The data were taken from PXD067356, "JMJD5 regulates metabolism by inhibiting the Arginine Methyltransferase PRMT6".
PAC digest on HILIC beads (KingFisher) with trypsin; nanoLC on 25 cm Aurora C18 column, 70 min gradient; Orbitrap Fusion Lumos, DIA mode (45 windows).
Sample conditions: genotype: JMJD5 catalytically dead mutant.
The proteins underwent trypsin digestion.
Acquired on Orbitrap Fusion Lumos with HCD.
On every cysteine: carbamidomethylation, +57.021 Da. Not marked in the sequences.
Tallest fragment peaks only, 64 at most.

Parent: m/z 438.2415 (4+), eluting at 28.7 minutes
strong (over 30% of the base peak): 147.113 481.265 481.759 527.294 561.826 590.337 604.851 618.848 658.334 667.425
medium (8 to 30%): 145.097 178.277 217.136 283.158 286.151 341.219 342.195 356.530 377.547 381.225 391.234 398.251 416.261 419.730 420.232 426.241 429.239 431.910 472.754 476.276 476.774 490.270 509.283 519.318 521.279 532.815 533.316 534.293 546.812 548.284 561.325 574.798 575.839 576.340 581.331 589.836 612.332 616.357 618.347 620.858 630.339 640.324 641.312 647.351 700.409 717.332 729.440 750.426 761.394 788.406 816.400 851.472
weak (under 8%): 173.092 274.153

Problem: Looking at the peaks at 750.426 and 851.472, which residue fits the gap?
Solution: The spacing comes out at 101.046. That corresponds to threonine (T), residue mass 101.048.

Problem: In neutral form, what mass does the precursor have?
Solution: 1748.937 Da [(m/z − 1.00728) × 4].

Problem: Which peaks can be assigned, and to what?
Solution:
* 147.113 = y1 +K
* 750.426 = y6
* 851.472 = y7 +T
* 426.241 = y7(2+)
* 490.270 = y8(2+) +Q
* 546.812 = y9(2+) +L
* 612.332 = y10(2+) +M
* 286.151 = b2 +ER
* 527.294 = b4 +LQ
* 658.334 = b5 +M
* 481.265 = y8-18(2+)
* 481.759 = y8-17(2+)
* 381.225 = b3-18
* 509.283 = b4-18
* 640.324 = b5-18
* 641.312 = b5-17
* 630.339 = a5
* 398.251 = int(RLQ)

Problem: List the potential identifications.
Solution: ERLQMLQTNYRAVK
Confidence: 0.99
Alternative assignments: none close

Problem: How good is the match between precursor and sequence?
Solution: Referenced to the computed m/z of 438.2412, the error is +0.8 ppm.

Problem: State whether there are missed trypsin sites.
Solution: The number of missed sites is 2: after R2 and R11.